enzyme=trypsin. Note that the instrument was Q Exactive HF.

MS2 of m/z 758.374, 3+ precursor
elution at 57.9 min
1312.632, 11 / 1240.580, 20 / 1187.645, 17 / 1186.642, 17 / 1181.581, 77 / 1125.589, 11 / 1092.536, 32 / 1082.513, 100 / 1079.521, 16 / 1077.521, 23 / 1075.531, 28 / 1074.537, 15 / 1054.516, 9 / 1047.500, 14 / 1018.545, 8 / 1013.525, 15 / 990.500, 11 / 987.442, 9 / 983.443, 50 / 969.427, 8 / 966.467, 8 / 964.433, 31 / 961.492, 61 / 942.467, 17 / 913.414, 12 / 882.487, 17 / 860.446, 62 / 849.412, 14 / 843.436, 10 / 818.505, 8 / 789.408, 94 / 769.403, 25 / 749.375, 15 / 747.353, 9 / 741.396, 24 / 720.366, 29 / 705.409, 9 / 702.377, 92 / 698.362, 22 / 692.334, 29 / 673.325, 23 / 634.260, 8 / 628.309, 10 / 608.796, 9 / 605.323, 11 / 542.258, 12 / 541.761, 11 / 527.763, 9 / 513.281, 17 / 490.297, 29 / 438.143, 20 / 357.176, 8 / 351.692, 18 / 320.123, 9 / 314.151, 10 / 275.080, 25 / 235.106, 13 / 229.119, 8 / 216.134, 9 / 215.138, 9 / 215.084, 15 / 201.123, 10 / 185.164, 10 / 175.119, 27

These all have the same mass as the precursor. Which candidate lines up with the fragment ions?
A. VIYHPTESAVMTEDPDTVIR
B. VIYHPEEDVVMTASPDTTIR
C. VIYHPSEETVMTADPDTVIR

The answer is VIYHPEEDVVMTASPDTTIR, option B. The matched b and y ions number 2 for A, 15 for B and 2 for C.

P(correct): 99%
Peak assignments: 175.119: y1+; 185.164: a2+; 215.138: internal TI; 351.692: y6++; 357.176: internal TASP; 490.297: y4+; 513.281: b4+; 541.761: b9++; 542.258: b9++ iso1; 605.323: y5+; 702.377: y6+; 789.408: y7+; 860.446: y8+; 961.492: y9+; 983.443: b8+; 1054.516: a9+; 1082.513: b9+; 1092.536: y10+; 1181.581: b10+; 1312.632: b11+